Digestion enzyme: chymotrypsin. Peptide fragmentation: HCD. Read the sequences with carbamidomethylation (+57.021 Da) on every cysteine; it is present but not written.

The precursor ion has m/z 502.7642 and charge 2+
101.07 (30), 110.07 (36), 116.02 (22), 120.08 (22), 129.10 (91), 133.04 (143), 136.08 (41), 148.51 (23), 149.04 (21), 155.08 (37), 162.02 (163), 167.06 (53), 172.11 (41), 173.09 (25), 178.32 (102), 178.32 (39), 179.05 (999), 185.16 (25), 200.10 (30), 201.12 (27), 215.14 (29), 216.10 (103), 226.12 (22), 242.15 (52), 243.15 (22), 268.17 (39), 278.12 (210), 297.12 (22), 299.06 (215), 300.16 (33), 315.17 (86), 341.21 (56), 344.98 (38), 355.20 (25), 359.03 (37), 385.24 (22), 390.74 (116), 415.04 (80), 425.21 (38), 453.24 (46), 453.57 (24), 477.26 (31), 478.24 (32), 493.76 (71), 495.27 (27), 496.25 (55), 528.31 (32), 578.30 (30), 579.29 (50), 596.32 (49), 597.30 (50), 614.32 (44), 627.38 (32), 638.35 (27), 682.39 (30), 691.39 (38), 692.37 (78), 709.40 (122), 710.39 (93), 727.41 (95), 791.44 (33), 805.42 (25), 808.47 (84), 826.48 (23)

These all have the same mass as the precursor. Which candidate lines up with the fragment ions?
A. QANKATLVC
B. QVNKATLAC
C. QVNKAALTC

A, peptide QANKATLVC. How many b and y ions match? 8 for A, 2 for B and 2 for C.

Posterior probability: 99%
Fragment ions: 101.07 -> a_1, 133.04 -> imm. C(cam), 155.08 -> AT-H2O internal, 172.11 -> a_2, 173.09 -> AT internal, 179.05 -> y_1, 200.10 -> b_2, 215.14 -> TL internal, 243.15 -> NK internal, 278.12 -> y_2, 297.12 -> b_3-NH3, 355.20 -> b_7-H2O++, 385.24 -> ATLV internal, 425.21 -> b_4-NH3, 493.76 -> precursor-H2O++, 495.27 -> b_5-H2O, 496.25 -> b_5-NH3, 596.32 -> b_6-H2O, 597.30 -> b_6-NH3, 614.32 -> b_6, 691.39 -> y_6, 709.40 -> b_7-H2O, 710.39 -> b_7-NH3, 727.41 -> b_7, 805.42 -> y_7, 808.47 -> b_8-H2O, 826.48 -> b_8